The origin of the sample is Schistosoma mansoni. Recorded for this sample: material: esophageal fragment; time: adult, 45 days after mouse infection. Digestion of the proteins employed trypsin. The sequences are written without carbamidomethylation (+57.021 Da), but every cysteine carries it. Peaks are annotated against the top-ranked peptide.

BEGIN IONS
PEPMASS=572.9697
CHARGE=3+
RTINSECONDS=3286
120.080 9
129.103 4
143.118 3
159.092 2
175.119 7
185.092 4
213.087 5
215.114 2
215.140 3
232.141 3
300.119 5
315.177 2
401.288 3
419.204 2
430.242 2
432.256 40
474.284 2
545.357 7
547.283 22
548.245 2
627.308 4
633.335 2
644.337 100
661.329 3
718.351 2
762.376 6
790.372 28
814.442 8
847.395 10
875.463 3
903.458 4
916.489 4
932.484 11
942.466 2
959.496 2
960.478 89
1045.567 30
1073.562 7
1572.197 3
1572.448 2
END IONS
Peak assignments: {"y1 +R": 175.119, "y2 +G": 232.141, "y4 +SI": 432.256, "y5 +D": 547.283, "y6 +P": 644.337, "y8 +GI": 814.442, "b3 +FDR": 419.204, "b4 +E": 548.245, "b5 +I": 661.329, "b6 +E": 790.372, "b7 +I": 903.458, "b8 +G": 960.478, "b9 +I": 1073.562, "y2-17": 215.114, "y6-17": 627.308, "b8-18": 942.466, "a5": 633.335, "a6": 762.376, "a7": 875.463, "a8": 932.484, "a9": 1045.567, "int(PD-28)": 185.092, "int(PD)": 213.087, "int(PDS)": 300.119, "imm(F)": 120.080}
Interpretation: FDREIEIGIPDSIGR
Confidence: 0.99
Modified residues: none | Chemical formula: C75H121N21O25 | Theoretical neutral mass: 1715.8842 Da | Cleavages seen: 11 of 14 | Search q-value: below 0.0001 | Protein match: vesicle-fusing ATPase (G4M0P7) | Location: 360-374